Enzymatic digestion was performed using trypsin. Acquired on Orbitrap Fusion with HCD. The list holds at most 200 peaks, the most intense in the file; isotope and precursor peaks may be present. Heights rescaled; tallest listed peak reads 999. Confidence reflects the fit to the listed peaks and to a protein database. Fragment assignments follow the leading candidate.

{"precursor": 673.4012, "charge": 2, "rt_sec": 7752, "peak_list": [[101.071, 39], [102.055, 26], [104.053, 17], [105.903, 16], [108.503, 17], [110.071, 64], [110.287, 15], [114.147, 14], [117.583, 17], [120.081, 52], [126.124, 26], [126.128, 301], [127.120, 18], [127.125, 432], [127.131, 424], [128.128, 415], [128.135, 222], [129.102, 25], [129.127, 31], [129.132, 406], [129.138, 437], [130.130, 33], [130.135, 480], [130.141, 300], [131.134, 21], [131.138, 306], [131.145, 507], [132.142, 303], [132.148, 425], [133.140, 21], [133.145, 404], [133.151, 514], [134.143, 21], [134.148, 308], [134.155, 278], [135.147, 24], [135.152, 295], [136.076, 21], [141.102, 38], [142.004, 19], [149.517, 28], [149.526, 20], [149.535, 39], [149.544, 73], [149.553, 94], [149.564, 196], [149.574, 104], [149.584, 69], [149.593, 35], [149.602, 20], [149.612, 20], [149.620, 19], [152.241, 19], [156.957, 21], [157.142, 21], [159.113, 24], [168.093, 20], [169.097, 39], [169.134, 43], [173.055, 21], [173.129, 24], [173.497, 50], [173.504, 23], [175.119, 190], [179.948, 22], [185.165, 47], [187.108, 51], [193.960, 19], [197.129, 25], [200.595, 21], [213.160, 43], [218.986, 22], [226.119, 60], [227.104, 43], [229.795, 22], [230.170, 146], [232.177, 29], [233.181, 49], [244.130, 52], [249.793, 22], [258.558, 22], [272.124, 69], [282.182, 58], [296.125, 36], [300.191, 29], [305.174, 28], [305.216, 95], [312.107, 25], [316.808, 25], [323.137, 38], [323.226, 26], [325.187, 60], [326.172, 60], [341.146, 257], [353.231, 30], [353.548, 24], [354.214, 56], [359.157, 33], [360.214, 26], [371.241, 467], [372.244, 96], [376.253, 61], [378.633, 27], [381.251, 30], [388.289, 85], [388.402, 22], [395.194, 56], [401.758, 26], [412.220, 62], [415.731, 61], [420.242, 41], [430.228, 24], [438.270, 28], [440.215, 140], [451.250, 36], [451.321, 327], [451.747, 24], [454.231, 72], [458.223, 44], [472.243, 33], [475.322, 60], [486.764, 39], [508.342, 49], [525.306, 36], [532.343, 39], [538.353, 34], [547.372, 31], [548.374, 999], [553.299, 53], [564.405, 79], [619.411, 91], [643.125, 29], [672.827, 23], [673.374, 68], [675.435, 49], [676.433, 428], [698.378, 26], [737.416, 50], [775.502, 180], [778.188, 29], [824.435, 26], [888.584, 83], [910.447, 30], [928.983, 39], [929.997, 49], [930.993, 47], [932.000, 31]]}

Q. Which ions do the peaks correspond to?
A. 548.374: y2, 133.151: tag reporter, 131.145: tag reporter, 130.135: tag reporter, 129.138: tag reporter, 127.125: tag reporter, 676.433: y4, 132.148: tag reporter, 127.131: tag reporter, 128.128: tag reporter, 129.132: tag reporter, 133.145: tag reporter, 451.321: y1, 134.148: tag reporter, 131.138: tag reporter, 132.142: tag reporter, 126.128: tag reporter, 130.141: tag reporter, 135.152: tag reporter, 134.155: tag reporter, 341.146: b4-H2O, 128.135: tag reporter, 775.502: y5, 440.215: b5-H2O, 305.216: tag ion, 619.411: y3, 888.584: y6, 272.124: b3, 226.119: internal-GAP, 325.187: internal-VGAP, 282.182: internal-SVL-H2O, 553.299: b6-H2O, 244.130: a3, 458.223: b5, 359.157: b4, 130.130: tag reporter, 129.127: tag reporter, 300.191: internal-SVL, 126.124: tag reporter, 135.147: tag reporter, 430.228: a5, 133.140: tag reporter, 134.143: tag reporter, 173.055: b2, 131.134: tag reporter, 127.120: tag reporter

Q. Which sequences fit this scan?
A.
- DGVSVLVGAPK(+304.21) [0.99]

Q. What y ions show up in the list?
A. y1, y2, y3, y4, y5 and y6.

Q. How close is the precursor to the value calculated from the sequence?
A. Calculated m/z 673.4042 implies an error of -4.4 ppm.